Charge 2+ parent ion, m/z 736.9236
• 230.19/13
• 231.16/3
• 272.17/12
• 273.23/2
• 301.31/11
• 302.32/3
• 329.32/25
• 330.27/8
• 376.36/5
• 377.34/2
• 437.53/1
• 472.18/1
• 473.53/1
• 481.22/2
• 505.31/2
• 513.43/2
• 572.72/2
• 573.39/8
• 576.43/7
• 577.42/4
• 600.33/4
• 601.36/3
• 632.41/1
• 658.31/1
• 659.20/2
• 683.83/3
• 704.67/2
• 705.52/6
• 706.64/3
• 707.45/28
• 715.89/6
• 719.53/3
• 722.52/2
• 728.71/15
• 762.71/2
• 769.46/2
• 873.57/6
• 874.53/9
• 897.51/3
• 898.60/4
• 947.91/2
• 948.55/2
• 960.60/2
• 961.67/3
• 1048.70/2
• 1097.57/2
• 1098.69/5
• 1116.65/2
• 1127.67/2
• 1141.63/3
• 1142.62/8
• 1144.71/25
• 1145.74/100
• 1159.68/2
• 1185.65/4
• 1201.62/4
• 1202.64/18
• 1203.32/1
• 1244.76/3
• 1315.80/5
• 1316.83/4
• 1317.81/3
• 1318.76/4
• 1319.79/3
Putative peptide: [+229.1629]-VPSSPAEAEK[+229.1629], almost certain, 99%
Mods: a TMT 6/10/11-plex tag on the N-terminus and a TMT 6/10/11-plex tag on K10 | Elemental formula: C59[13C]8H111N13[15N]2O21 | Calculated monoisotopic mass: 1471.8288 Da | Matched intensity: 27% | Backbone bonds with an ion: 7 of 9 | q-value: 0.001 | Protein match: Terminal uridylyltransferase 4 (TUT4, Q5TAX3) | Location: 153-162 | Taxon: Homo sapiens | Stretches of unproven order: P2-S3, P5-A6
Peaks accounted for: {"y1": 376.36, "y2": 505.31, "y3": 576.43, "y4": 705.52, "y6": 873.57, "y9": 1144.71, "b1": 329.32, "b3": 513.43, "b4": 600.33, "b7": 897.51, "a1": 301.31, "prec-NH3++": 728.71, "y4 isotope": 706.64}

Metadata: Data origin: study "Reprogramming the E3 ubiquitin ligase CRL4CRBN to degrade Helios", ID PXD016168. The sample derives from Homo sapiens. The sample: run type: fraction series; strain: Jurkat; material: cells; health: T-cell acute lymphoblastic leukemia cell line; time: 4 hours; tmt channels: vehicle (DMSO) x3, ALV1 1 µM, ALV2 1 µM; fraction: 19. Proteins were cut into peptides with trypsin. Fragmentation by CID; spectra measured on Orbitrap Fusion Lumos. Fragment m/z values are accurate only to about 0.5.